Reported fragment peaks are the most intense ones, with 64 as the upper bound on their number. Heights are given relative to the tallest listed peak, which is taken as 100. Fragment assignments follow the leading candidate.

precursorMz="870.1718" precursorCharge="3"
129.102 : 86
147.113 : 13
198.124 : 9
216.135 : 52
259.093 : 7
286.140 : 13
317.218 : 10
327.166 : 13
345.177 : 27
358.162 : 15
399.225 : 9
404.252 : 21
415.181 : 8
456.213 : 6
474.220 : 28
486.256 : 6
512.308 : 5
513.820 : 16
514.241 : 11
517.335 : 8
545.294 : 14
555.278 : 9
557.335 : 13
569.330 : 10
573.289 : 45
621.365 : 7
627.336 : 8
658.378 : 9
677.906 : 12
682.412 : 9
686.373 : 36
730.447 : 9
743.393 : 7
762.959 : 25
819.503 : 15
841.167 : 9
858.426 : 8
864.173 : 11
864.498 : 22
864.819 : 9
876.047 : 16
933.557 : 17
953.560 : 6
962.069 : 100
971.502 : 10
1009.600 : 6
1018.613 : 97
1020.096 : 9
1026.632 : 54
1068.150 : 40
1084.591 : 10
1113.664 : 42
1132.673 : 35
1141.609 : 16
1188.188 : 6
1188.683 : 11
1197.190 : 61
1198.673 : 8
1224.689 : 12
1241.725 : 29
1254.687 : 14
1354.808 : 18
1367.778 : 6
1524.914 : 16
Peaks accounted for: y1 +K 147.113, y3 +GL 317.218, y4 +S 404.252, y5 +I 517.335, y7 +NV 730.447, y10 +PAK 1026.632, y10(2+) 513.820, y11 +S 1113.664, y11(2+) 557.335, y12 +Q 1241.725, y12(2+) 621.365, y13 +L 1354.808, y13(2+) 677.906, y15 +GL 1524.914, y15(2+) 762.959, y16(2+) +I 819.503, y17(2+) +I 876.047, y18(2+) +D 933.557, y19(2+) +G 962.069, y20(2+) +I 1018.613, y21(2+) +V 1068.150, y22(2+) +E 1132.673, y23(2+) +E 1197.190, b2 +SK 216.135, b3 +E 345.177, b4 +E 474.220, b5 +V 573.289, b6 +I 686.373, b7 +G 743.393, b8 +D 858.426, b9 +I 971.502, b9(2+) 486.256, b10 +I 1084.591, b11 +G 1141.609, b12 +L 1254.687, b13 +L 1367.778, y1-H2O 129.102, y10-NH3 1009.600, y12-NH3 1224.689, y19-NH3(2+) 953.560, y23-H2O(2+) 1188.188, y23-NH3(2+) 1188.683, b2-H2O 198.124, b3-H2O 327.166, b4-H2O 456.213, b5-H2O 555.278, a5 545.294, a6 658.378, p-H2O(3+) 864.173, p-NH3(3+) 864.498, int EE 259.093, int IGD 286.140, int EEV 358.162, int EVIG 399.225
Possible peptides: {"SKEEVIGDIIGLLQSPAKNVISGLK": "99%"}
Formula: C116H202N30O37
Theoretical neutral mass: 2607.4847 Da
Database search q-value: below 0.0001
Taxon: Cellulophaga lytica
Precursor neutral mass: 2607.494 Da
Residues the ladder does not order: S1-K2, P16-K18, N19-V20, G23-L24

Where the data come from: The study's record names Cellulophaga lytica and Pseudosulfitobacter pseudonitzschiae. Recorded for this sample: material: cells from agar colonies; medium: RMAR agar (1.2% agar). The digesting enzyme was trypsin. The instrument was Orbitrap Exploris 480, and the fragmentation method was HCD.